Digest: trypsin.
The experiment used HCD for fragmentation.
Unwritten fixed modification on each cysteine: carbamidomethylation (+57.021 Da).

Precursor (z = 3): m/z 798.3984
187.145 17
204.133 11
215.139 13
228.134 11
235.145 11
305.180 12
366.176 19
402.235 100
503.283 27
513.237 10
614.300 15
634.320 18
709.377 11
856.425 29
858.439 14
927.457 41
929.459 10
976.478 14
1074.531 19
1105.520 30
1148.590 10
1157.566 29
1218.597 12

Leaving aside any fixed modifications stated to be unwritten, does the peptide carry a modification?
Negative.

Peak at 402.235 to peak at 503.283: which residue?
Here the gap is 101.048, a match for threonine (T) with its residue mass of 101.048.

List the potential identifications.
DIHFTLEAFTIENDLMTPTGK
Confidence in the match: 99%
Other possibilities: nothing close

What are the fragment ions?
187.145 int TL-CO; 204.133 y2; 215.139 int TL; 305.180 y3; 366.176 b3; 402.235 y4; 503.283 y5; 513.237 b4; 614.300 b5; 634.320 y6; 709.377 b6-H2O; 856.425 b7; 927.457 b8; 976.478 y9; 1074.531 b9; 1105.520 y10; 1157.566 b10-H2O; 1218.597 y11

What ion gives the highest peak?
That's y4 at m/z 402.235, in other words the last 4 residues (PTGK), charge 1+.

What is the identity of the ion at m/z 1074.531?
m/z: 1074.531 | Ion: b9 | Description: the first 9 residues (DIHFTLEAF), charge 1+

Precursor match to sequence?
From the calculated m/z, 798.3946, an error of +4.7 ppm follows.

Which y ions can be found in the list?
y2, y3, y4, y5, y6, y9, y10 and y11.